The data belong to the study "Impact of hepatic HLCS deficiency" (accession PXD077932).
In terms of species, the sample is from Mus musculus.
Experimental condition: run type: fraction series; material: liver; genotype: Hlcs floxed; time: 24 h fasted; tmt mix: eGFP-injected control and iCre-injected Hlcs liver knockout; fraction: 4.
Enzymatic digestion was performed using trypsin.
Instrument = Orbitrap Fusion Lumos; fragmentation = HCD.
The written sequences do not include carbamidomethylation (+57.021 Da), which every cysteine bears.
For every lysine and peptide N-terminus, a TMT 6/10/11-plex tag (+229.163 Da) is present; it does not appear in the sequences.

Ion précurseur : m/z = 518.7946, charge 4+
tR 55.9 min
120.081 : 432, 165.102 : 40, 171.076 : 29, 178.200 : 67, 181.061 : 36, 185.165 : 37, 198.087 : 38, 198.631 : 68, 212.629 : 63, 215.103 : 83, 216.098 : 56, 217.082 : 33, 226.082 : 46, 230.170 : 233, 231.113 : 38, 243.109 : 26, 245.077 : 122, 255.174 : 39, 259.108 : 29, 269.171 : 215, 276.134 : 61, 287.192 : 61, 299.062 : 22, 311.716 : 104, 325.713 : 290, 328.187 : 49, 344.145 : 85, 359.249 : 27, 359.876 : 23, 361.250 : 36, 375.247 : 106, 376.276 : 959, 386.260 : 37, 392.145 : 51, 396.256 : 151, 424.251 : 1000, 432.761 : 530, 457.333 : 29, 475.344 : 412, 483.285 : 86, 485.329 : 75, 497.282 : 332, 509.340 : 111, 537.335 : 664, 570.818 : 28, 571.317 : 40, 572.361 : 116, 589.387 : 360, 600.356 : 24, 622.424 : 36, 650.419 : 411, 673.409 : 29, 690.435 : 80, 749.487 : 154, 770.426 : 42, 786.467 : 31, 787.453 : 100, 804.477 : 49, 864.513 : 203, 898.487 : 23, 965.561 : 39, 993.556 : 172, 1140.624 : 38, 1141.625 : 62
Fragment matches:
* 376.276 = y1 +K
* 475.344 = y2 +V
* 589.387 = y3 +N
* 690.435 = y4 +T
* 804.477 = y5 +N
* 287.192 = b1 +G
* 424.251 = b2 +H
* 212.629 = b2++
* 537.335 = b3 +I
* 269.171 = b3++
* 650.419 = b4 +L
* 325.713 = b4++
* 749.487 = b5 +V
* 375.247 = b5++
* 864.513 = b6 +D
* 432.761 = b6++
* 993.556 = b7 +E
* 497.282 = b7++
* 1140.624 = b8 +F
* 570.818 = b8++
* 359.249 = y1-NH3
* 457.333 = y2-H2O
* 572.361 = y3-NH3
* 673.409 = y4-NH3
* 786.467 = y5-H2O
* 787.453 = y5-NH3
* 396.256 = a2
* 509.340 = a3
* 622.424 = a4
* 965.561 = a7
* 198.087 = internal-NT-H2O
* 215.103 = internal-VD
* 216.098 = internal-NT
* 217.082 = internal-DE-CO
* 243.109 = internal-QN
* 245.077 = internal-DE
* 276.134 = internal-FQ
* 328.187 = internal-LVD
* 344.145 = internal-VDE
* 392.145 = internal-DEF
* 120.081 = immonium F
* 230.170 = tag ion
Match: GHILVDEFQNTNVK (confidence 0.99)
Mods: only the fixed ones; Molecular formula: C87[13C]8H152N22[15N]2O27; Theoretical neutral mass: 2071.1468 Da; Backbone bonds with an ion: 13 of 13; From protein: Glutathione reductase, mitochondrial (Gsr, P47791); Species: Mus musculus; Precursor neutral mass: 2071.149 Da